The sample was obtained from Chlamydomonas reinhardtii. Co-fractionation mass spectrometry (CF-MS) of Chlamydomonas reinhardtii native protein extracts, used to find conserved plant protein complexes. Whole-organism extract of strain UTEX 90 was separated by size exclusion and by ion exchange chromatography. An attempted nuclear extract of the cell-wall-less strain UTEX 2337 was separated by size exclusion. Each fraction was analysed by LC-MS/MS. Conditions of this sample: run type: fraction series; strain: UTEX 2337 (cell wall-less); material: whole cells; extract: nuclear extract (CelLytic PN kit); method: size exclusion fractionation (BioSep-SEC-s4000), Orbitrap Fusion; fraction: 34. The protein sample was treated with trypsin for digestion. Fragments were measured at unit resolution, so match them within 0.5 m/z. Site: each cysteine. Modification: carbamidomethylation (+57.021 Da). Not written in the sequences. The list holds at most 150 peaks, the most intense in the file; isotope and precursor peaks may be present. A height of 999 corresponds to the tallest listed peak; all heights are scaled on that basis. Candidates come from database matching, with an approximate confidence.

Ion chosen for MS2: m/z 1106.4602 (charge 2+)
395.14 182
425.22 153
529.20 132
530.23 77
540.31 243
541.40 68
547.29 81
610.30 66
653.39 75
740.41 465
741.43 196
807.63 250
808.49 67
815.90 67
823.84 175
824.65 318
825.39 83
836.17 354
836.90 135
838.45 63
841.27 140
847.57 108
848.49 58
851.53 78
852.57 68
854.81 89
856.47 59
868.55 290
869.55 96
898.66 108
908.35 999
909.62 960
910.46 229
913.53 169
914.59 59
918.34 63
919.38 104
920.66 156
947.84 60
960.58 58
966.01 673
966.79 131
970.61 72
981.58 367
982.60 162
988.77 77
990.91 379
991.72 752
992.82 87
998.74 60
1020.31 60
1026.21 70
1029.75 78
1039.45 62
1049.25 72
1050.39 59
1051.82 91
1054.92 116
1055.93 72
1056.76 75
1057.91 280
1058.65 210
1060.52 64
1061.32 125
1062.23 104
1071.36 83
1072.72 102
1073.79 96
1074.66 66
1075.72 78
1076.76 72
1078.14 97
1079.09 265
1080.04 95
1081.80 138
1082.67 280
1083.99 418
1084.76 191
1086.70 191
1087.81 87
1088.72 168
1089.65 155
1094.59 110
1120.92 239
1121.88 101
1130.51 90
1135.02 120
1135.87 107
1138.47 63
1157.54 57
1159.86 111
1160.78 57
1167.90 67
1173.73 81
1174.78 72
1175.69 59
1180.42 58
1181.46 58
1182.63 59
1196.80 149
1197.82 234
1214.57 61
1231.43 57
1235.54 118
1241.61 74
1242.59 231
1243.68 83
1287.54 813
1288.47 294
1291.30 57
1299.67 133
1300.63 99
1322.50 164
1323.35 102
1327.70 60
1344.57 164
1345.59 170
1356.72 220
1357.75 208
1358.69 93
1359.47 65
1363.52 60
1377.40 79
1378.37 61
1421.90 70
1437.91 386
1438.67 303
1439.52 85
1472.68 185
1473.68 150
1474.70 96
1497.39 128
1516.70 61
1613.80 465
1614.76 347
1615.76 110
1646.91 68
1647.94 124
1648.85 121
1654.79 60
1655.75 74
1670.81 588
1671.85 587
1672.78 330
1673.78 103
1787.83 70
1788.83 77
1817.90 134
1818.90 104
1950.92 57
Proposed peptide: CAYFGPCGGCTLQSLDYSR [almost certain, 99%]
Elemental formula: C93H138N26O31S3; Explained intensity: 38%; Protein match: TRAM domain-containing protein (CHLRE_12g501100v5, A0A2K3D379); Location: 212-230; Protein's organism: Chlamydomonas reinhardtii; Order not fixed by the main ion series: C1-A2, S18-R19
Fragment annotation:
  395.14 b3+
  425.22 y3+
  540.31 y4+
  541.40 y4+ M+1
  653.39 y5+
  740.41 y6+
  741.43 y6+ M+1
  807.63 y14++
  836.17 y15++
  838.45 b7-H2O+
  851.53 y7-NH3+
  856.47 b7+
  868.55 y7+
  869.55 y7+ M+1
  909.62 y16++
  913.53 b8+
  914.59 b8+ M+1
  981.58 y8+
  982.60 y8+ M+1
  990.91 y17++
  1082.67 y9+
  1130.51 b10+
  1231.43 b11+
  1242.59 y10+
  1243.68 y10+ M+1
  1299.67 y11+
  1300.63 y11+ M+1
  1344.57 b12+
  1345.59 b12+ M+1
  1356.72 y12+
  1357.75 y12+ M+1
  1472.68 b13+
  1473.68 b13+ M+1
  1516.70 y13+
  1613.80 y14+
  1614.76 y14+ M+1
  1654.79 b15-H2O+
  1655.75 b15-NH3+
  1670.81 y15+
  1671.85 y15+ M+1
  1787.83 b16+
  1788.83 b16+ M+1
  1817.90 y16+
  1818.90 y16+ M+1
  1950.92 b17+